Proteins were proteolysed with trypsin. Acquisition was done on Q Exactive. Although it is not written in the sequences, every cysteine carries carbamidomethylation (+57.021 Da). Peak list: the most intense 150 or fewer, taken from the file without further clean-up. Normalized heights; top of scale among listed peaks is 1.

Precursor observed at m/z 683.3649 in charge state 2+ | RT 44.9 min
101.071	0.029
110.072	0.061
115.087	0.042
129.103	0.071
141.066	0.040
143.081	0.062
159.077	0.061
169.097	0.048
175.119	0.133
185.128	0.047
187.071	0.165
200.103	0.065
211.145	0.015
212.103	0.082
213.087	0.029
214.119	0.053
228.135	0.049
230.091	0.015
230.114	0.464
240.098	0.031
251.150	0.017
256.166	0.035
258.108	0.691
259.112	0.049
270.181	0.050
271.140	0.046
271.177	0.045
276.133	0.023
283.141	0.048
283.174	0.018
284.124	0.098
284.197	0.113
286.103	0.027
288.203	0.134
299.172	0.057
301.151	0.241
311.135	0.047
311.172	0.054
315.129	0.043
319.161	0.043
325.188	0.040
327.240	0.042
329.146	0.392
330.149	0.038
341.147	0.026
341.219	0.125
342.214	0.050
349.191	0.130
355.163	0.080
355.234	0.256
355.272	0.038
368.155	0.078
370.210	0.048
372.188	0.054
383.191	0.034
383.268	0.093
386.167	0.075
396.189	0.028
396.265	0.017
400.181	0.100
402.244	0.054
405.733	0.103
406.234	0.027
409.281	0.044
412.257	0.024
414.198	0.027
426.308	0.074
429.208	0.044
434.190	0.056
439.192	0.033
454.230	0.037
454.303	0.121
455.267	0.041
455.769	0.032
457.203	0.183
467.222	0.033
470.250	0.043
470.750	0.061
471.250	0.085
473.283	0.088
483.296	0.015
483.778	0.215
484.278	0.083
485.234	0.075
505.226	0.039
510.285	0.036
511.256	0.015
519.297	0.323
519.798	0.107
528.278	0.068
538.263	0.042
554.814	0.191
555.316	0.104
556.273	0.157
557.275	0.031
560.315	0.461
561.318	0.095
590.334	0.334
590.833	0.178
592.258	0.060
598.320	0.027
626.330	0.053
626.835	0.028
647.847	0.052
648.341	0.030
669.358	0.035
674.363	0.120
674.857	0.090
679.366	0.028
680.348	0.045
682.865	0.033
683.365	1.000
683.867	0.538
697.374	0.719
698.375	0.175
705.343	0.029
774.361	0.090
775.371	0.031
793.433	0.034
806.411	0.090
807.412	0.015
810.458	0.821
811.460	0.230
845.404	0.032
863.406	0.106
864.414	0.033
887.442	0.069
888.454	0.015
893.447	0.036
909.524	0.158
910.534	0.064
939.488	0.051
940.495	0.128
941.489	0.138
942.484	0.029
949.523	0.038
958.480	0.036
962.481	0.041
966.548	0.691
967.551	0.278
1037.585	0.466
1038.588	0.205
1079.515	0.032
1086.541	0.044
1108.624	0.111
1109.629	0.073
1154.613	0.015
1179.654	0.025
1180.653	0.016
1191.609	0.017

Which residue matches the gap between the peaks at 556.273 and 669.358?
Here the gap is 113.085, a match for leucine or isoleucine (L/I) with its residue mass of 113.084.

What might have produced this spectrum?
1) ADAAAGVLHSANLR	99%

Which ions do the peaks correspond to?
110.072 [imm(H)], 115.087 [AA-28 internal], 143.081 [AA internal], 159.077 [a2], 175.119 [y1], 187.071 [b2], 200.103 [AAG internal], 214.119 [AAA internal], 228.135 [NL internal], 230.114 [a3], 240.098 [b3-18], 251.150 [LH internal], 258.108 [b3], 259.112 [b3 isotope], 270.181 [GVL internal], 271.140 [AAAG internal], 271.177 [y2-17], 288.203 [y2], 299.172 [ANL internal], 301.151 [a4], 311.135 [b4-18], 329.146 [b4], 330.149 [b4 isotope], 341.219 [AGVL internal], 372.188 [a5], 400.181 [b5], 402.244 [y3], 405.733 [y7(2+)], 406.234 [y7(2+) isotope], 429.208 [a6], 439.192 [b6-18], 455.267 [y8(2+)], 455.769 [y8(2+) isotope], 457.203 [b6], 473.283 [y4], 483.778 [y9(2+)], 484.278 [y9(2+) isotope], 519.297 [y10(2+)], 519.798 [y10(2+) isotope], 528.278 [a7], 538.263 [b7-18], 554.814 [y11(2+)], 555.316 [y11(2+) isotope], 556.273 [b7], 557.275 [b7 isotope], 560.315 [y5], 561.318 [y5 isotope], 590.334 [y12(2+)], 590.833 [y12(2+) isotope], 647.847 [y13(2+)], 669.358 [b8], 674.363 [precursor-18(2+)], 679.366 [y6-18], 680.348 [y6-17], 683.365 [precursor(2+)], 683.867 [precursor(2+) isotope], 697.374 [y6], 698.375 [y6 isotope], 793.433 [y7-17], 806.411 [b9], 807.412 [b9 isotope], 810.458 [y7], 811.460 [y7 isotope], 893.447 [b10], 909.524 [y8], 910.534 [y8 isotope], 949.523 [y9-17], 966.548 [y9], 967.551 [y9 isotope], 1037.585 [y10], 1038.588 [y10 isotope], 1108.624 [y11], 1109.629 [y11 isotope], 1179.654 [y12], 1180.653 [y12 isotope], 1191.609 [b13]

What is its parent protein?
Methyltransferase domain-containing protein (F7D13_12940, A0ABX6EJA5, Methylocystis rosea), residues 440 to 453; it is shared, with other genes numbering 1.